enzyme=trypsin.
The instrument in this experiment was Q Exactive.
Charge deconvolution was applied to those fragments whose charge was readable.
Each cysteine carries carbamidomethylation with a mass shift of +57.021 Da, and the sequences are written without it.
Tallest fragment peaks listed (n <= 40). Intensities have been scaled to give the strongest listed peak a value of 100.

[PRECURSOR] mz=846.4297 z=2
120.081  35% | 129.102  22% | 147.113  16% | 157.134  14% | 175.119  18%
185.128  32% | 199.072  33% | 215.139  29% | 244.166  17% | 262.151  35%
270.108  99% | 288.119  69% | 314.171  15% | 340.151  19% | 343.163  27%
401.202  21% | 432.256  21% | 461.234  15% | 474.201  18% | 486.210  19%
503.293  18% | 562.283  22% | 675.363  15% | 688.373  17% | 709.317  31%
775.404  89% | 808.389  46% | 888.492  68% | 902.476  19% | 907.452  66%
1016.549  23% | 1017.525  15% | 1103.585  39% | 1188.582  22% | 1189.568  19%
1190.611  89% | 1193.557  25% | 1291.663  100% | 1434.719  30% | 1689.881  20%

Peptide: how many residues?
Residue count: 17.

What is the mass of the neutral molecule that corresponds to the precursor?
The neutral mass is 1690.845 Da, from (m/z − 1.00728) × 2.

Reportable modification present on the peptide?
No modifications to list.

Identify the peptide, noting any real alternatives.
DTAITSSQLSNAAAVSR, 0.99

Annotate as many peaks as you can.
ion	m/z
internal AI-CO	157.134
y1+	175.119
internal AI	185.128
b2-H2O+	199.072
internal IT	215.139
y2+	262.151
b3-H2O+	270.108
b3+	288.119
b4+	401.202
y4+	432.256
y5+	503.293
y7+	688.373
y8+	775.404
y9+	888.492
y10+	1016.549
y11+	1103.585
b12+	1189.568
y12+	1190.611
y13+	1291.663

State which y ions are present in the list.
y1, y2, y4, y5, y7, y8, y9, y10, y11, y12 and y13.